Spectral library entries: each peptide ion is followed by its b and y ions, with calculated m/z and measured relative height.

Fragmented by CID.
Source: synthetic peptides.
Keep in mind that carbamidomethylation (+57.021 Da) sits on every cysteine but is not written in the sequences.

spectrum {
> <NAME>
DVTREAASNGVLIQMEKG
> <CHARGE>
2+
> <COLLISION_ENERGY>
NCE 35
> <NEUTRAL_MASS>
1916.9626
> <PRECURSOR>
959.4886
1714.843 [9] <b16>
1602.827 [1] <y15>
1585.800 [7] <b15>
1454.760 [17] <b14>
1446.726 [2] <y14>
1326.701 [38] <b13>
1317.683 [3] <y13>
1246.646 [5] <y12>
1213.617 [26] <b12>
1175.609 [5] <y11>
1100.533 [30] <b11>
1088.577 [4] <y10>
1001.465 [5] <b10>
974.534 [5] <y9>
944.443 [10] <b9>
921.973 [100] <b17++>
917.512 [4] <y8>
901.975 [63] <y17++>
857.925 [8] <b16++>
830.400 [8] <b8>
818.444 [18] <y7>
801.917 [4] <y15++>
793.404 [7] <b15++>
743.368 [15] <b7>
727.884 [4] <b14++>
723.867 [2] <y14++>
705.360 [10] <y6>
672.331 [8] <b6>
663.854 [3] <b13++>
659.345 [1] <y13++>
607.312 [3] <b12++>
601.294 [4] <b5>
592.276 [10] <y5>
588.308 [1] <y11++>
501.236 [3] <b10++>
472.251 [3] <b4>
464.217 [9] <y4>
333.177 [2] <y3>
316.150 [2] <b3>
}

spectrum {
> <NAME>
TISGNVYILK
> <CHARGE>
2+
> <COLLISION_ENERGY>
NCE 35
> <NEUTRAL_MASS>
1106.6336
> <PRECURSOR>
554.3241
1006.593 [1] <y9>
961.535 [1] <b9>
893.509 [100] <y8>
848.451 [1] <b8>
806.477 [5] <y7>
749.456 [1] <y6>
735.367 [1] <b7>
635.413 [1] <y5>
572.304 [1] <b6>
536.344 [4] <y4>
503.800 [1] <y9++>
473.235 [1] <b5>
447.258 [2] <y8++>
403.742 [1] <y7++>
375.231 [1] <y6++>
373.281 [1] <y3>
359.193 [1] <b4>
318.210 [1] <y5++>
302.171 [2] <b3>
260.197 [1] <y2>
215.139 [16] <b2>
}

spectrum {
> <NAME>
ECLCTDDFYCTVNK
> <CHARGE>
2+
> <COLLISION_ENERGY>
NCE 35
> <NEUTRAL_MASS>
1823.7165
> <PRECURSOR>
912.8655
1678.618 [11] <b13>
1564.575 [13] <b12>
1535.651 [20] <y12>
1465.507 [13] <b11>
1422.566 [43] <y11>
1364.459 [10] <b10>
1262.536 [70] <y10>
1204.429 [16] <b9>
1161.488 [39] <y9>
1046.461 [40] <y8>
1041.365 [9] <b8>
931.434 [33] <y7>
894.297 [100] <b7>
848.344 [28] <y13++>
784.366 [62] <y6>
779.270 [13] <b6>
768.329 [23] <y12++>
711.787 [26] <y11++>
664.243 [2] <b5>
621.302 [82] <y5>
563.195 [3] <b4>
466.221 [6] <y7++>
461.272 [21] <y4>
403.165 [5] <b3>
360.224 [10] <y3>
290.081 [3] <b2>
261.156 [3] <y2>
}

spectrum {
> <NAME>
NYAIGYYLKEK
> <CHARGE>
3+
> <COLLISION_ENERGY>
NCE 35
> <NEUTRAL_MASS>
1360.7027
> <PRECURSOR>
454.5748
1013.567 [1] <y8>
958.467 [1] <b8>
900.483 [1] <y7>
845.383 [1] <b7>
843.461 [1] <y6>
682.320 [1] <b6>
680.398 [5] <y5>
624.337 [13] <y10++>
608.306 [1] <b10++>
543.785 [70] <b9++>
542.805 [100] <y9++>
519.256 [1] <b5>
517.334 [11] <y4>
507.287 [24] <y8++>
462.235 [1] <b4>
422.234 [1] <y6++>
404.250 [2] <y3>
349.151 [7] <b3>
340.703 [3] <y5++>
278.114 [19] <b2>
276.155 [1] <y2>
259.171 [1] <y4++>
202.629 [1] <y3++>
147.113 [1] <y1>
}

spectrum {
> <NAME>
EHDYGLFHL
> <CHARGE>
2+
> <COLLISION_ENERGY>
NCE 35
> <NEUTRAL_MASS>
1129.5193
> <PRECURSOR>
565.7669
1001.484 [1] <y8>
999.432 [6] <b8>
864.425 [54] <y7>
862.373 [13] <b7>
749.398 [33] <y6>
715.305 [6] <b6>
602.221 [2] <b5>
586.335 [36] <y5>
545.199 [10] <b4>
529.313 [100] <y4>
501.246 [52] <y8++>
500.220 [98] <b8++>
416.229 [22] <y3>
382.136 [10] <b3>
375.203 [1] <y6++>
358.156 [1] <b6++>
293.671 [1] <y5++>
273.103 [1] <b4++>
269.161 [18] <y2>
267.109 [16] <b2>
265.160 [1] <y4++>
}

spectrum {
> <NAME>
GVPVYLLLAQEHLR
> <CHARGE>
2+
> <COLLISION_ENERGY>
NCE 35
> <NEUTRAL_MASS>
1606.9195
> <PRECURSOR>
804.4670
1451.837 [1] <y12>
1433.815 [4] <b13>
1354.784 [1] <y11>
1320.731 [3] <b12>
1255.716 [8] <y10>
1183.672 [3] <b11>
1092.652 [13] <y9>
1054.630 [2] <b10>
979.568 [24] <y8>
926.571 [8] <b9>
866.484 [34] <y7>
855.534 [9] <b8>
775.956 [2] <y13++>
753.400 [44] <y6>
742.450 [9] <b7>
726.422 [100] <y12++>
717.411 [1] <b13++>
682.363 [24] <y5>
677.896 [1] <y11++>
660.869 [1] <b12++>
629.366 [7] <b6>
628.362 [7] <y10++>
554.305 [12] <y4>
546.830 [2] <y9++>
516.282 [3] <b5>
490.288 [1] <y8++>
433.746 [1] <y7++>
425.262 [8] <y3>
353.218 [1] <b4>
288.203 [3] <y2>
254.150 [1] <b3>
}

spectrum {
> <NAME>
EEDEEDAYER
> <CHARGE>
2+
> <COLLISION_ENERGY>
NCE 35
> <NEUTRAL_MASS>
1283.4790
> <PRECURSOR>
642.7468
1155.444 [1] <y9>
1110.375 [3] <b9>
1026.401 [24] <y8>
981.332 [5] <b8>
911.374 [10] <y7>
818.269 [5] <b7>
782.332 [71] <y6>
747.232 [4] <b6>
653.289 [75] <y5>
632.205 [5] <b5>
578.225 [7] <y9++>
538.262 [42] <y4>
513.704 [12] <y8++>
503.162 [3] <b4>
467.225 [100] <y3>
456.191 [3] <y7++>
374.119 [16] <b3>
327.148 [1] <y5++>
304.162 [45] <y2>
259.092 [8] <b2>
}